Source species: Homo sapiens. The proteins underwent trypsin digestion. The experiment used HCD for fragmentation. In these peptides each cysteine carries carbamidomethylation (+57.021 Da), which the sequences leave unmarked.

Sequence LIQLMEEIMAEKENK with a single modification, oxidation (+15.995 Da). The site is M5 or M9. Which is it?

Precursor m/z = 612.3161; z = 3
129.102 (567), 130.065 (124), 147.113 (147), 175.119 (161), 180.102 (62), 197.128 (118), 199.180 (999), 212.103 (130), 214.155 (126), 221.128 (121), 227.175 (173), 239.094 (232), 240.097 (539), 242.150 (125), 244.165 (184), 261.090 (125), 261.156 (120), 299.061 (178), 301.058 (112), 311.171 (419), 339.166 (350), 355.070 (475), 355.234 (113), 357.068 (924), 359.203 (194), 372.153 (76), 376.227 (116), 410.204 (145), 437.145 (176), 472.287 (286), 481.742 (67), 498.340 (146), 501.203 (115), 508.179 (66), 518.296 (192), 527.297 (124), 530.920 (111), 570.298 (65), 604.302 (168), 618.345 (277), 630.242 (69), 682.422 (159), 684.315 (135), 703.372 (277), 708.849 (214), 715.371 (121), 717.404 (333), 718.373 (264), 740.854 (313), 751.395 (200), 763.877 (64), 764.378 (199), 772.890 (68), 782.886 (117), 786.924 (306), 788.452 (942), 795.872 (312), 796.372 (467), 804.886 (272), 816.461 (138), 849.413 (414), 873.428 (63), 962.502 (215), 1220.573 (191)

Take y7 at 849.413, y8 at 962.502 and y10 at 1220.573: this evidence fits M5 and not M9. The modification lies on M5, hence LIQLM(ox)EEIMAEKENK.

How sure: high
Annotated peaks: [(199.18, "a2"), (129.10, "y1-H2O"), (796.37, "y13-NH3²⁺"), (849.41, "y7"), (740.85, "y12²⁺"), (795.87, "y13-H2O²⁺"), (804.89, "y13²⁺"), (718.37, "y6"), (962.50, "y8"), (518.30, "y4"), (1220.57, "y10"), (227.18, "b2"), (147.11, "y1"), (684.32, "y11²⁺"), (261.16, "y2"), (355.23, "b3"), (772.89, "y13-CH4SO²⁺")]